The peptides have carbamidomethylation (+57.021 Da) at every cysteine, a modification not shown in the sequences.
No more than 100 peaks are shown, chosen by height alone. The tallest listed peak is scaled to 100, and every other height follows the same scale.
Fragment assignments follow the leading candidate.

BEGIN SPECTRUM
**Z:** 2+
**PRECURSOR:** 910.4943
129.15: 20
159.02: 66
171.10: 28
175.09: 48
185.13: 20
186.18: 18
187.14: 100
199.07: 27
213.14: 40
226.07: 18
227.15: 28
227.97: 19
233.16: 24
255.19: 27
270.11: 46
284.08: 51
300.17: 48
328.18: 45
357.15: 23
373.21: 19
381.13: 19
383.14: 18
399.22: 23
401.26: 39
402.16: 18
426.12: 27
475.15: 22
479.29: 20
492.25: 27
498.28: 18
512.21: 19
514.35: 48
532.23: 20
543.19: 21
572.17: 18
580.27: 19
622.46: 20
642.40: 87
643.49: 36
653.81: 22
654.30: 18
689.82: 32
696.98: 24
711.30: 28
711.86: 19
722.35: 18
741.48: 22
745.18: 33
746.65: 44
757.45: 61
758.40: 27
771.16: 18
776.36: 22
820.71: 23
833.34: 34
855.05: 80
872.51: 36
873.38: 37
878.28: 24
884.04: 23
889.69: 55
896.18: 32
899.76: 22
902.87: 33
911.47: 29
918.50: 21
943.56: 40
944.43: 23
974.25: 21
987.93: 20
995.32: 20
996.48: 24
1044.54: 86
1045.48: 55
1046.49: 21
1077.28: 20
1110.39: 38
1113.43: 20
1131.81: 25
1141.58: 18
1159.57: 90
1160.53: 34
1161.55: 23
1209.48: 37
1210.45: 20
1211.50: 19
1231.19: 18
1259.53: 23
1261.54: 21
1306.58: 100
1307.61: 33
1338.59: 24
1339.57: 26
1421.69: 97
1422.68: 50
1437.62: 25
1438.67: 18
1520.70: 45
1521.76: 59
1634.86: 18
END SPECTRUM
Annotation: y1 +R 175.09 | y3 +LL 401.26 | y4 +I 514.35 | y5 +K 642.40 | y6 +D 757.45 | y7 +D 872.51 | y8 +A 943.56 | y9 +T 1044.54 | y10 +D 1159.57 | y10^2+ 580.27 | y12 +DF 1421.69 | y12^2+ 711.30 | y13 +V 1520.70 | b2 +SV 187.14 | b3 +I 300.17 | b4 +V 399.22 | b7 +DFD 776.36 | y2-H2O 270.11 | y10-H2O 1141.58 | b4-H2O 381.13 | a2 159.02 | y11^2+ or b12^2+ 653.81 | y11 or b12 1306.58 | y5 M+1 643.49 | y8 M+1 944.43 | y9 M+1 1045.48 | y10 M+1 1160.53 | y12 M+1 1422.68
Candidate sequences:
1. SVIVDFDTADDKILLR | firm, 99%
Modifications: none
Molecular formula: C81H134N20O27
Calculated monoisotopic mass: 1818.9727 Da
Precursor mass error: +0.7 ppm
Intensity explained: 42%
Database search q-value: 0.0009
Protein match: Hemolysin-type calcium-binding region (Tery_1355, Q116A6)
Residues: 513-528
Precursor neutral mass: 1818.974 Da
Stretches of unproven order: S1-V2, D5-F6

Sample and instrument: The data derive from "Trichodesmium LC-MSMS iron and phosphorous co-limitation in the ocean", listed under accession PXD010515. The sample was obtained from Trichodesmium erythraeum IMS101. Sample conditions: strain: IMS101. The enzyme used for digestion was trypsin. Run on Orbitrap Fusion. The fragment scans are low resolution (about ±0.5 m/z).